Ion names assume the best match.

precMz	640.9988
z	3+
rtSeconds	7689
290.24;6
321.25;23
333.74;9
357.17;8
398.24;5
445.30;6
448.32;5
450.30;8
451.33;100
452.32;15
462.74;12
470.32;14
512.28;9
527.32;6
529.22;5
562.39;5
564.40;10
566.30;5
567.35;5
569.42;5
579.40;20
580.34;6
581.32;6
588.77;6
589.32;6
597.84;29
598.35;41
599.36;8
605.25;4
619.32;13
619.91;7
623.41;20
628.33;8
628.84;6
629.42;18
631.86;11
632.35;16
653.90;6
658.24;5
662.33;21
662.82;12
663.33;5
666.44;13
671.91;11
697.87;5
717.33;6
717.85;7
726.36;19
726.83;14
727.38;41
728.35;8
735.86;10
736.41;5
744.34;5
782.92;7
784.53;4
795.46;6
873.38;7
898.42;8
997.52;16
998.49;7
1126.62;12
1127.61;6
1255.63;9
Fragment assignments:
m/z 290.24: y2++
m/z 333.74: y3++
m/z 357.17: b3+
m/z 398.24: y4++
m/z 451.33: y1+
m/z 462.74: y5++
m/z 470.32: b4+
m/z 512.28: y6++
m/z 527.32: b5+
m/z 562.39: y2-NH3+
m/z 569.42: y7++
m/z 579.40: y2+
m/z 597.84: y8++
m/z 598.35: b6+
m/z 599.36: b6+ 13C
m/z 619.32: b12-H2O++
m/z 628.33: b12++
m/z 662.33: y9++
m/z 666.44: y3+
m/z 671.91: b13++
m/z 697.87: y10++
m/z 726.36: y11++
m/z 727.38: b7+
m/z 728.35: b7+ 13C
m/z 735.86: b14++
m/z 782.92: y12++
m/z 784.53: b8+
m/z 795.46: y4+
m/z 898.42: b9+
m/z 997.52: b10+
m/z 998.49: b10+ 13C
m/z 1126.62: b11+
m/z 1127.61: b11+ 13C
m/z 1255.63: b12+
Candidate peptides:
  VEQLGAEGNVEESQK[TMTpro] (0.99)
PTMs: a TMTpro tag on K15; Elemental formula: C74[13C]7H134N20[15N]2O31; Calculated mass: 1919.9761 Da; Precursor mass error: -0.8 ppm; Backbone bonds with an ion: 12 of 14; Protein match: Putative RNA-binding protein Luc7-like 2 (LUC7L2, Q9Y383); Location: 140-154; Precursor neutral mass: 1919.975 Da

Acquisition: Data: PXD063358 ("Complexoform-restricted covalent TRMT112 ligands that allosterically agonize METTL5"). Source organism: Homo sapiens. Experimental condition: strain: Ramos; material: cells; extract: streptavidin enrichment of probe-labelled proteins (protein-directed ABPP); method: TMT multiplex, MS3, Orbitrap; multiplexed conditions: DMSO or competitors FWG-1A, FWG-1B, FWG-2A, FWG-2B (50 µM, 3 h) followed by alkyne probes FWG-3A, FWG-3B, FWG-4A, FWG-4B (10 µM, 1 h); fraction: 02. The sample was digested using trypsin. Fragmentation mode: CID. Fragment m/z values are accurate only to about 0.5.